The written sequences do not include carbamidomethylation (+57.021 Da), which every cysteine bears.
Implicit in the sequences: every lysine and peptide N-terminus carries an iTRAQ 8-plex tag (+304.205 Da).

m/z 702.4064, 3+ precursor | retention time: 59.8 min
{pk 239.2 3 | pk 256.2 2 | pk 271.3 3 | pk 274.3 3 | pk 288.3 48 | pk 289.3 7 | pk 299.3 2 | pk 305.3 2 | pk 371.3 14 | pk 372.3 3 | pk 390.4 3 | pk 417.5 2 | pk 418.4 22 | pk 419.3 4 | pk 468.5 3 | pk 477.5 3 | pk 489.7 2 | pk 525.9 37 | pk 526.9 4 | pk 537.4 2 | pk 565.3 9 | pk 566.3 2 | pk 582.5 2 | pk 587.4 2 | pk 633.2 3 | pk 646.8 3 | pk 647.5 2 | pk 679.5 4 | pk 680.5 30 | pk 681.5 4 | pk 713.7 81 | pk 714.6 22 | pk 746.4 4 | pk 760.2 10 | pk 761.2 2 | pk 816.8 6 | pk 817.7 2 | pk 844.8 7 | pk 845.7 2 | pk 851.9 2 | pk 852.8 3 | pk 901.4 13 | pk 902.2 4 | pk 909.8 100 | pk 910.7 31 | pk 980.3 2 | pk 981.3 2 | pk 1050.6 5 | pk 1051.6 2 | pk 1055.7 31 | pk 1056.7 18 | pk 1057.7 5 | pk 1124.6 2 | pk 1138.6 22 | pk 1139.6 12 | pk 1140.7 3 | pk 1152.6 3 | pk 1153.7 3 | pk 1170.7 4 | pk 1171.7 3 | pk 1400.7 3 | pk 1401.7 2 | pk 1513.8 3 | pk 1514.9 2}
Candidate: IFDVRN(+0.98)GGQILIADLR
Est. probability: 0.99
Chemical formula: C87[13C]7H157N26[15N]O27
Monoisotopic mass: 2104.1947 Da
Precursor mass error: +1.2 ppm
Share of listed intensity explained: 68%
Cleavages seen: 8 of 15
Peak assignments: {"y2-NH3": 271.3, "y2": 288.3, "a1": 390.4, "b1": 418.4, "b1 13C": 419.3, "b5²⁺": 468.5, "b6²⁺": 525.9, "a2": 537.4, "b2": 565.3, "b2 13C": 566.3, "y5": 587.4, "b9²⁺": 646.8, "b3": 680.5, "b3 13C": 681.5, "y13²⁺": 713.7, "b11²⁺": 760.2, "b14-NH3²⁺": 901.4, "b14²⁺": 909.8, "b6": 1050.6, "b6 13C": 1051.6, "y10": 1055.7, "y10 13C": 1056.7, "y11": 1170.7, "y11 13C": 1171.7}

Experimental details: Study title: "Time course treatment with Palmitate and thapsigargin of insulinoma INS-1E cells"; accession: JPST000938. Sample organism: Rattus rattus. Rat INS-1E insulinoma cells were treated with palmitate or thapsigargin over a time course (0, 4, 16, 24 h) in biological duplicate, each set labelled with iTRAQ 8-plex. The study maps the beta-cell proteome response to lipotoxicity and ER stress. Sample details: material: INS-1E insulinoma cells; strain: INS-1E. Peptides were generated by digestion with trypsin. Precursors were fragmented using CID; instrument: LTQ Orbitrap Velos. Fragment m/z values are accurate only to about 0.5.